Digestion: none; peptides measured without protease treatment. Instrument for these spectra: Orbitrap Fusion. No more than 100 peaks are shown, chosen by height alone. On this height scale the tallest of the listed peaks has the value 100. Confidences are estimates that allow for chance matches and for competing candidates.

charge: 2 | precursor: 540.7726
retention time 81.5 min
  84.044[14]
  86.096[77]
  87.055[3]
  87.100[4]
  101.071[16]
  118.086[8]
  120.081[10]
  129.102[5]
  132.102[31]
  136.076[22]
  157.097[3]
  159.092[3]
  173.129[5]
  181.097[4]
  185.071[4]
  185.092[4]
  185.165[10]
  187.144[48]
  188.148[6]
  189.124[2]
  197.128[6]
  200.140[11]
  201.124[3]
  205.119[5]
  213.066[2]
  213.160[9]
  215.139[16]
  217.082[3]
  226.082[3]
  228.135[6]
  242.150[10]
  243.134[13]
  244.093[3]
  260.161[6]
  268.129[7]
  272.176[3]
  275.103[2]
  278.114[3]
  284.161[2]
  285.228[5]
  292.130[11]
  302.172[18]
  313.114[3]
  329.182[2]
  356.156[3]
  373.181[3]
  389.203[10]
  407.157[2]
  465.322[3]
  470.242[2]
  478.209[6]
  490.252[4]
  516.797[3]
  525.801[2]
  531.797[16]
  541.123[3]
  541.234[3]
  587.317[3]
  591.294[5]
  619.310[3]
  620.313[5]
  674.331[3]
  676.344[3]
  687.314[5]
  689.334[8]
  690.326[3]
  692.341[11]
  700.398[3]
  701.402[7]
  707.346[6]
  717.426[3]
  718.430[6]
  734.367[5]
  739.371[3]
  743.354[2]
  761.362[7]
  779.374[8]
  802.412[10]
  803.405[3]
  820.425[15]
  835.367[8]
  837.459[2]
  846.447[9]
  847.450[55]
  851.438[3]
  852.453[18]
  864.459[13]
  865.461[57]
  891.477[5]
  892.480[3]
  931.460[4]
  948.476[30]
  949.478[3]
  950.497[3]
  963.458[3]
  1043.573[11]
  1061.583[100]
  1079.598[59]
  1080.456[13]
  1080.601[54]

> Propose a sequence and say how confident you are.
YQWITSPSV
Conf.: 99%
Runners-up: none in contention

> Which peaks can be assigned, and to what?
y1 +V (118.086), y2 +S (205.119), y3 +P (302.172), y4 +S (389.203), y5 +T (490.252), b2 +YQ (292.130), b3 +W (478.209), b4 +I (591.294), b5 +T (692.341), b6 +S (779.374), b8 +PS (963.458), y3-H2O (284.161), b2-NH3 (275.103), b5-H2O (674.331), b6-H2O (761.362), immonium Q-NH3 (84.044), immonium L/I (86.096), immonium Q (101.071), immonium Y (136.076), immonium W (159.092), immonium L/I iso1 (87.100)

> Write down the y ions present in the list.
y1, y2, y3, y4 and y5.